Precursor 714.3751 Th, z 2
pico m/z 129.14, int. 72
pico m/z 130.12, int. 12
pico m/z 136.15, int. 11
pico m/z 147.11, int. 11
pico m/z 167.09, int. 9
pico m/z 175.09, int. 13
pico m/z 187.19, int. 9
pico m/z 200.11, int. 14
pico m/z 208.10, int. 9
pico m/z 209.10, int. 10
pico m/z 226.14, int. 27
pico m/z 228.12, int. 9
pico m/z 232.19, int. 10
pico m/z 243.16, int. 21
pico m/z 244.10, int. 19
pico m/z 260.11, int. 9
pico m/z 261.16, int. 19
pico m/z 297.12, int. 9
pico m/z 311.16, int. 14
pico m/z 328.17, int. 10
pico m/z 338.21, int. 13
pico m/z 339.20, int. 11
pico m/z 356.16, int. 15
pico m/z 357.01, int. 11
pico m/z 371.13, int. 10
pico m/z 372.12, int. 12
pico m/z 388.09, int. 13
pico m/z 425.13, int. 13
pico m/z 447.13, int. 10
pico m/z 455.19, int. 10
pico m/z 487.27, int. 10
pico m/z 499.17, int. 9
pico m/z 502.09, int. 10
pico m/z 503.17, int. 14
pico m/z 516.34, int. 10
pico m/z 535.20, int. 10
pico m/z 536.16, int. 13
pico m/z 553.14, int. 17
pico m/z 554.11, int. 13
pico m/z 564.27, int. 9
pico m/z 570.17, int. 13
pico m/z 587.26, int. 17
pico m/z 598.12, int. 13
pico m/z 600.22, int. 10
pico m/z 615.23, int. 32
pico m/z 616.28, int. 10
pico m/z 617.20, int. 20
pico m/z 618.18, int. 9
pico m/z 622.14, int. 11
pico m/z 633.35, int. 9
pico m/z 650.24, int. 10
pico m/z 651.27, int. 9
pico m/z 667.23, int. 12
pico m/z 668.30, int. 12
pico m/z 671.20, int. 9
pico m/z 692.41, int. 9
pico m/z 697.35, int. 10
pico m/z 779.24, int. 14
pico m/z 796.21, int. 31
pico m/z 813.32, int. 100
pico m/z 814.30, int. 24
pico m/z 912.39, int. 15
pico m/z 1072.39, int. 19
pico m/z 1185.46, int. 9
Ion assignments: y_1 +K 147.11 | y_2 +N 261.16 | y_4 +NQ 503.17 | y_5 +N 617.20 | y_7 +PV 813.32 | y_8 +V 912.39 | y_9 +C(cam) 1072.39 | y_10 +I 1185.46 | y_11²⁺ +N 650.24 | b_2 +KN 243.16 | b_3 +I 356.16 | b_5 +C(cam)V 615.23 | y_1-H2O 129.14 | y_3-H2O 371.13 | y_3-NH3 372.12 | y_5-NH3 600.22 | y_7-NH3 796.21 | b_3-H2O 338.21 | b_4-NH3 499.17 | b_5-NH3 598.12 | a_3 328.17 | a_5 587.26 | b_5 13C 616.28 | y_5 13C 618.18 | y_7 13C 814.30
Candidate sequences:
1. KNIC(cam)VPVNNQNK, 0.99
Mods: carbamidomethylation on C4
Elemental formula: C59H102N20O19S
Precursor mass error: +0.4 ppm
Order taken from the database: P6-V7, N9-Q10

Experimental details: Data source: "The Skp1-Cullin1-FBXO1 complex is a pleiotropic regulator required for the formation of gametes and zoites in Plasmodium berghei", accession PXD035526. The sample was prepared from Plasmodium berghei anka. The study examines the role of the SKP1/Cullin1/FBXO1 E3 ubiquitin ligase complex across Plasmodium berghei development. These runs are anti-HA co-immunoprecipitations of HA-tagged complex components (for example RBX1, SKP1, FBXO1, FBXL2, CDPK1) from purified gametocytes or ookinetes, compared with untagged wild-type controls, to identify interacting proteins. Experimental condition: strain: ANKA; extract: anti-HA co-immunoprecipitation. Fragment tolerance: 0.5 m/z.